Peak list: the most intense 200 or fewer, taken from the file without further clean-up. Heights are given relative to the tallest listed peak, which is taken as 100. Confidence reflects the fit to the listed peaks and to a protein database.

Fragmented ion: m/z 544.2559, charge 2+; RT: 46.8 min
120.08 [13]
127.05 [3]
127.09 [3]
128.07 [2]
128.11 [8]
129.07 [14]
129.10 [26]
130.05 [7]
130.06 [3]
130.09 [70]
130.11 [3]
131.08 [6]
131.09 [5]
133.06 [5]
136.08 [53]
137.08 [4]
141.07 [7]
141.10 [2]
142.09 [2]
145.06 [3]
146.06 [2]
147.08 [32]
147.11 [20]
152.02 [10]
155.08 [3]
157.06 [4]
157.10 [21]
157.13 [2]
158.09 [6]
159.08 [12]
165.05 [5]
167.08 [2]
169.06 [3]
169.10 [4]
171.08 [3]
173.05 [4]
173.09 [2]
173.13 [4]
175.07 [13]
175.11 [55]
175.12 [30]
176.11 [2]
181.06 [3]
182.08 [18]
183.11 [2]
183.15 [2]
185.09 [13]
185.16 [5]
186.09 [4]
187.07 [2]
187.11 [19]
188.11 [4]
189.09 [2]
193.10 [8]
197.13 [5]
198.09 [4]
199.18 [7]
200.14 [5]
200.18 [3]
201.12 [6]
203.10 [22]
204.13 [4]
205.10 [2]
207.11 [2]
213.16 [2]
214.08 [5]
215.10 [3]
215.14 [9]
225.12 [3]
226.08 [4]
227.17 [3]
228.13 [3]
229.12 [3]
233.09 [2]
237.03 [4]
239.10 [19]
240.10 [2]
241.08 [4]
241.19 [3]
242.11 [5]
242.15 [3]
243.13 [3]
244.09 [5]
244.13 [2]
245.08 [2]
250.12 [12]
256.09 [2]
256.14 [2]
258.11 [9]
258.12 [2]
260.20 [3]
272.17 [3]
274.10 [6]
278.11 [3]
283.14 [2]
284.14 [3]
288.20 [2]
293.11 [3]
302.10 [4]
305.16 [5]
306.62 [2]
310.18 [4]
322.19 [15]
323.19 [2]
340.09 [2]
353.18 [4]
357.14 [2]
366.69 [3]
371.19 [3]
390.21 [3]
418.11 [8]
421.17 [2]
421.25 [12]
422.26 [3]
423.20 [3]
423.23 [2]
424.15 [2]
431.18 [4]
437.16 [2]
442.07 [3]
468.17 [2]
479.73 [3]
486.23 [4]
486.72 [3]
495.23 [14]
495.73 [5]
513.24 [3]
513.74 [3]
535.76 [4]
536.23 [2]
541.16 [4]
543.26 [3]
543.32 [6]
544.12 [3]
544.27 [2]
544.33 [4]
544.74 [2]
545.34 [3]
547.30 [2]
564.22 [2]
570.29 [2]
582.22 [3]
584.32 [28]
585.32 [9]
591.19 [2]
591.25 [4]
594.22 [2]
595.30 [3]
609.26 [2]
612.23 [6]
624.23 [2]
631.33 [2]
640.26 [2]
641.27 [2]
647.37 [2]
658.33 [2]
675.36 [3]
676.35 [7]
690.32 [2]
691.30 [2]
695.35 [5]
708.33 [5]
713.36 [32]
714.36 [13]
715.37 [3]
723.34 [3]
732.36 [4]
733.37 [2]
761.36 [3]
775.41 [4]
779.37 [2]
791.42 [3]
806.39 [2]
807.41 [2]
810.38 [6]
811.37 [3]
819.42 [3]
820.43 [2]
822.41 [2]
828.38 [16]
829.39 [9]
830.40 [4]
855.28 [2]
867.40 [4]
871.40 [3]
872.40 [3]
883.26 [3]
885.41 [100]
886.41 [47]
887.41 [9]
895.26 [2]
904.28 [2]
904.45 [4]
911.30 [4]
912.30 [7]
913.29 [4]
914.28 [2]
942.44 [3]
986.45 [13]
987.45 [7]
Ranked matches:
* TTGDEYVFR	near certain, 99%
Elemental formula: C48H70N12O17
Calculated mass: 1086.4982 Da
Precursor error: -0.9 ppm
Explained intensity: 43%
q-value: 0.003
Source protein: Titin (Ttn, A2ASS6)
Organism: Mus musculus
Peptide ends: one end was not made by the enzyme
Residues the ladder does not order: none
Labelled peaks:
| m/z | ion |
|---|---|
| 175.12 | y1 |
| 322.19 | y2 |
| 421.25 | y3 |
| 584.32 | y4 |
| 713.36 | y5 |
| 828.38 | y6 |
| 885.41 | y7 |
| 986.45 | y8 |
| 203.10 | b2 |
| 158.09 | y1-NH3 |
| 305.16 | y2-NH3 |
| 695.35 | y5-H2O |
| 810.38 | y6-H2O |
| 867.40 | y7-H2O |
| 185.09 | b2-H2O |
| 242.11 | b3-H2O |
| 357.14 | b4-H2O |
| 175.11 | a2 |
| 131.08 | int. TG-CO |
| 141.07 | int. TG-H2O |
| 145.06 | int. GD-CO |
| 159.08 | int. TG |
| 173.05 | int. GD |
| 245.08 | int. DE |
| 256.09 | int. TGD-H2O |
| 274.10 | int. TGD |
| 293.11 | int. EY |
| 302.10 | int. GDE |
| 120.08 | immonium F |
| 136.08 | immonium Y |
| 137.08 | immonium Y isotope |
| 176.11 | a2 isotope |
| 323.19 | y2 isotope |
| 422.26 | y3 isotope |
| 585.32 | y4 isotope |
| 714.36 | y5 isotope |
| 715.37 | y5 2nd isotope |
| 829.39 | y6 isotope |
| 886.41 | y7 isotope |
| 887.41 | y7 2nd isotope |
| 987.45 | y8 isotope |

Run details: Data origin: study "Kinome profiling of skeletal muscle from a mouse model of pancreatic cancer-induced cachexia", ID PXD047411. The sample was prepared from Mus musculus. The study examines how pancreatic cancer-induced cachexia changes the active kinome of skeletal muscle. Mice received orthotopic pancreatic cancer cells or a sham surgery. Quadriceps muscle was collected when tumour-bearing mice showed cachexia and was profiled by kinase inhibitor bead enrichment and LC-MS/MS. Quadriceps lysate (1 mg protein) enriched on multiplexed kinase inhibitor beads, then reduced, alkylated and digested with trypsin; C18 cleanup; nanoLC C18 120-min gradient; Orbitrap data-dependent acquisition with HCD. Sample conditions: strain: C57BL/6J; material: quadriceps muscle; extract: multiplexed kinase inhibitor bead enrichment. Proteins were cut into peptides with trypsin. Instrument: Q Exactive HF, HCD.